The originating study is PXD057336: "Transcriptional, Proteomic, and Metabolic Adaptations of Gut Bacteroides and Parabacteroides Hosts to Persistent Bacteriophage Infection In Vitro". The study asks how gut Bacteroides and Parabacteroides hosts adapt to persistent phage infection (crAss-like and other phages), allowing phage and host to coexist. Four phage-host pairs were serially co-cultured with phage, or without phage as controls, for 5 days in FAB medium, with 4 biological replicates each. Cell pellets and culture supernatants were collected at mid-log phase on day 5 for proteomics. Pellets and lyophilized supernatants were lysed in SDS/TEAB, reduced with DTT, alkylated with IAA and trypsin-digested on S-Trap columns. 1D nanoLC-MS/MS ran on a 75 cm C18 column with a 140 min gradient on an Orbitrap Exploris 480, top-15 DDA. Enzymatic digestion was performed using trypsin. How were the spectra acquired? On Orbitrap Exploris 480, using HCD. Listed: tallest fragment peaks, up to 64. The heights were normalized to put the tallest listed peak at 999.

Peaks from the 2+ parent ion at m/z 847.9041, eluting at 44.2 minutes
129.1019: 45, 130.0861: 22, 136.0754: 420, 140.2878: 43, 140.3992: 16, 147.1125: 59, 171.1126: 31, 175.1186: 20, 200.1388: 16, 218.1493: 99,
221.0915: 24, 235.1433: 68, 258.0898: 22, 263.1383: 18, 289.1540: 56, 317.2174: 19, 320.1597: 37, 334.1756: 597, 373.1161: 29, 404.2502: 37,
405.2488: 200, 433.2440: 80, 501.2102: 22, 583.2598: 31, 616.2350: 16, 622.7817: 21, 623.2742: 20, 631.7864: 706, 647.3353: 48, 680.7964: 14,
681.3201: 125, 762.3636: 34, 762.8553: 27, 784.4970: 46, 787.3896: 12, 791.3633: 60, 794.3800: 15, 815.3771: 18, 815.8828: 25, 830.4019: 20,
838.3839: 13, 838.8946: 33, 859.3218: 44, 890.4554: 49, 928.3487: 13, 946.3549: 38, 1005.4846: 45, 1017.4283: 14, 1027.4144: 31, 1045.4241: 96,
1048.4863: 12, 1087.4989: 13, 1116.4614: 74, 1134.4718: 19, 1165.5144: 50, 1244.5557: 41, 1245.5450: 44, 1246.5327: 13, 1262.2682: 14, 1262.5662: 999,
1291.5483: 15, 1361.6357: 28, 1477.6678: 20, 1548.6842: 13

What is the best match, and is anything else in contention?
IGYVPC[+57.0215]DKDNESVAK [high, 99%]

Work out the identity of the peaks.
147.1125: y1
218.1493: y2
317.2174: y3
404.2502: y4
647.3353: y6
762.3636: y7
890.4554: y8
1005.4846: y9
1165.5144: y10
583.2598: y10^2
1262.5662: y11
631.7864: y11^2
1361.6357: y12
681.3201: y12^2
762.8553: y13^2
791.3633: y14^2
171.1126: b2
334.1756: b3
433.2440: b4
1477.6678: b13
1548.6842: b14
129.1019: y1-H2O
130.0861: y1-NH3
200.1388: y2-H2O
1244.5557: y11-H2O
1245.5450: y11-NH3
622.7817: y11-H2O^2
623.2742: y11-NH3^2
680.7964: b12-H2O^2
405.2488: a4
838.8946: prec-H2O^2
221.0915: int GY
235.1433: int YV-CO
258.0898: int PC[+57.0215]
263.1383: int YV
320.1597: int GYV
373.1161: int PC[+57.0215]D
501.2102: int PC[+57.0215]DK
616.2350: int PC[+57.0215]DKD
136.0754: imm Y

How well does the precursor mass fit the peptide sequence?
That is an error of -2.6 ppm, since the calculated m/z is 847.9063.